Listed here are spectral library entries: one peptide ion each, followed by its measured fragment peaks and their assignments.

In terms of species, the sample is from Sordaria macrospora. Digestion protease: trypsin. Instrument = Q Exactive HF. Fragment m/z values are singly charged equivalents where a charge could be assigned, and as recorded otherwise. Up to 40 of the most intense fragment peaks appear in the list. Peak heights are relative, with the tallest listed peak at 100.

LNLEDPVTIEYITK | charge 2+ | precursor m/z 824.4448
136.0761; 7 "imm Y"
147.1130; 6 "y(1)"
183.1131; 15
197.1290; 6 "int PV"
199.1808; 13
200.1399; 16 "a(2)"
211.1083; 16 "b(2)-NH3"
215.1392; 8 "int TI"
227.1759; 20
228.1347; 100 "b(2)"
243.1344; 9 "int LE"
248.1612; 11 "y(2)"
296.1972; 13
298.2133; 13
341.2188; 19 "b(3)"
348.1923; 10
357.1775; 5 "int NLE"
358.1611; 13 "int LED"
361.2460; 6 "y(3)"
425.2404; 8 "y(7)-H2O 2+"
433.2824; 6
461.2789; 6
519.2783; 10
524.3092; 17 "y(4)"
540.3044; 6 "int PVTIE"
634.3036; 14
653.3520; 16 "y(5)"
655.3341; 6
703.3682; 12 "int PVTIEY"
733.3748; 6
766.4388; 8 "y(6)"
804.4089; 9
867.4855; 19 "y(7)"
1063.6049; 77 "y(9)"
1075.5293; 20
1178.6344; 20 "y(10)"
1179.6233; 11
1188.6118; 10
1307.6793; 22 "y(11)"
1420.7556; 7 "y(12)"
Est. probability: 99%

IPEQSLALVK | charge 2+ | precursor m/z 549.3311
84.0450; 7 "imm E-H2O"
84.0815; 9 "imm K-NH3"
86.0972; 75 "imm L/I"
102.0556; 6 "imm E"
110.0718; 15
120.0812; 16
129.1026; 15 "y(1)-H2O"
130.0867; 11 "y(1)-NH3"
136.0760; 13
143.1182; 12
147.1131; 23 "y(1)"
157.1338; 9
158.0926; 9
171.1133; 11
175.1194; 30
183.1497; 9 "a(2)"
185.1652; 15
199.1082; 17 "int PE-CO"
201.1237; 12 "int SL"
227.1030; 21 "int PE"
228.1349; 6
246.1817; 9 "y(2)"
355.1623; 10 "int PEQ"
362.1823; 12
430.3016; 6 "y(4)"
442.2780; 9
514.2797; 6
532.2898; 13
626.3175; 8 "int PEQSLA"
630.4218; 9 "y(6)"
680.3360; 9
739.4036; 8 "b(7)"
741.4510; 6 "y(7)-NH3"
758.4827; 18 "y(7)"
799.4164; 15
887.5212; 20 "y(8)"
916.4675; 8
967.5506; 6 "y(9)-NH3"
984.5749; 100 "y(9)"
1129.5503; 12
Est. probability: 99%

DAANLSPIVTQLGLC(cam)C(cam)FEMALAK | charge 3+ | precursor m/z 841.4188
183.1495; 20 "int PI-CO"
186.0877; 11 "int AN"
187.0719; 46 "b(2)"
200.1392; 10 "y(2)-H2O"
201.1238; 10 "y(2)-NH3"
211.1445; 25 "int PI"
218.1504; 26 "y(2)"
228.1351; 12 "int NL"
230.1141; 19 "a(3)"
258.1087; 24 "b(3)"
298.1745; 26 "int LSP"
310.1612; 18
310.2127; 17 "int PIV"
331.2344; 18 "y(3)"
372.1515; 29 "b(4)"
393.2502; 12
397.2482; 9 "int SPIV"
402.2718; 17 "y(4)"
440.2123; 12
468.2040; 13
485.2351; 39 "b(5)"
533.3129; 23 "y(5)"
539.3218; 12 "int PIVTQ"
555.2427; 29 "b(6)-NH3"
572.2689; 26 "b(6)"
652.4086; 11 "int PIVTQL"
662.3588; 14 "y(6)"
765.3757; 10 "b(8)-NH3"
782.4067; 13 "b(8)"
809.4264; 29 "y(7)"
881.4745; 12 "b(9)"
969.4599; 43 "y(8)"
1075.5575; 22
1129.4819; 94 "y(9)"
1242.5695; 21 "y(10)"
1250.6787; 11
1250.6924; 21
1299.5867; 100 "y(11)"
1412.6730; 34 "y(12)"
1641.7637; 17
Est. probability: 99%

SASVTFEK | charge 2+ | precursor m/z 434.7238
70.0657; 10
72.0816; 28 "imm V"
84.0816; 10 "imm K-NH3"
86.0972; 26
87.0560; 8
110.0721; 7
120.0813; 18 "imm F"
129.1027; 24 "y(1)-H2O"
130.0867; 5 "y(1)-NH3"
131.0819; 100 "a(2)"
136.0760; 24
143.1181; 5
147.1130; 14 "y(1)"
159.0769; 43 "b(2)"
159.1128; 12 "int SV-CO"
173.1289; 23 "int VT-CO"
175.1191; 19
187.1084; 8 "int SV"
201.1236; 6 "int VT"
215.1393; 6
219.1498; 11
221.1284; 5 "int TF-CO"
228.0985; 7 "b(3)-H2O"
249.1232; 8 "int TF"
258.1451; 17 "y(2)-H2O"
270.1443; 6 "int SVT-H2O"
276.1552; 10 "y(2)"
280.0865; 13
288.1545; 6 "int SVT"
359.2416; 9
369.2262; 9
423.2242; 12 "y(3)"
488.2872; 8
497.3177; 6
524.2734; 27 "y(4)"
623.3505; 7
625.3666; 5
667.4256; 19
692.3618; 9 "y(6)-H2O"
710.3730; 30 "y(6)"
Est. probability: 99%